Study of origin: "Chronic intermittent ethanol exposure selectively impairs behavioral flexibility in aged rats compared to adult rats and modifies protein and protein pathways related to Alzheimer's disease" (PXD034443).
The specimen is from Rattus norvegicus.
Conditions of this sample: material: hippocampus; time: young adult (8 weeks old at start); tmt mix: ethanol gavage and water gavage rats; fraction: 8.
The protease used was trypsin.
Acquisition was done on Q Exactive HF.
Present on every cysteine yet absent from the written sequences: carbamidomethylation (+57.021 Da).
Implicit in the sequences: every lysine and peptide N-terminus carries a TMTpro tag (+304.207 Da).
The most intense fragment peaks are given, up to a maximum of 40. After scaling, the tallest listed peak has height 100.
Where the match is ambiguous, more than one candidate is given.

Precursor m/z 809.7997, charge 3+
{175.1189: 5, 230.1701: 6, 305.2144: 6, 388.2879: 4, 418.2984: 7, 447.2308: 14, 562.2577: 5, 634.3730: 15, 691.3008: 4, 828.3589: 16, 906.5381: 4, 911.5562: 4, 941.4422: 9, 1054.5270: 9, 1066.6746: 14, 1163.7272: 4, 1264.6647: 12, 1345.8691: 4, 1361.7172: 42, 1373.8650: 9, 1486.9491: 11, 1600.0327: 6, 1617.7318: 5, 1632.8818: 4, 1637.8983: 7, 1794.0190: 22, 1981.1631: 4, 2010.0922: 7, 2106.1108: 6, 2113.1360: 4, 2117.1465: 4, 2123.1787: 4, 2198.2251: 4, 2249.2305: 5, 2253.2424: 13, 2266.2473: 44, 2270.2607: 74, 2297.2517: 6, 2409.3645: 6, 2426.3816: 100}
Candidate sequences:
- LTDKPPLLIHEDNSAR [near certain]
Mods: only the fixed ones | Molecular formula: C95[13C]14H181N25[15N]4O32 | Calculated mass: 2426.3779 Da | Precursor mass error: -0.2 ppm | Matched intensity: 43% | Bonds covered: 11 of 15 | Precursor neutral mass: 2426.377 Da | Stretches of unproven order: T2-D3, P6-L7, N13-A15
Ions assigned:
| m/z | ion |
|---|---|
| 1361.7172 | y12 |
| 1794.0190 | y13 |
| 828.3589 | y7 |
| 634.3730 | b3 |
| 1066.6746 | b4 |
| 447.2308 | y4 |
| 1264.6647 | y11 |
| 1486.9491 | b8 |
| 1054.5270 | y9 |
| 1373.8650 | b7 |
| 941.4422 | y8 |
| 2010.0922 | y15 |
| 418.2984 | b1 |
| 1600.0327 | b9 |
| 305.2144 | tag ion |
| 175.1189 | y1 |
| 562.2577 | y5 |
| 691.3008 | y6 |
| 1163.7272 | b5 |
| 1345.8691 | a7 |
| 1981.1631 | b12 |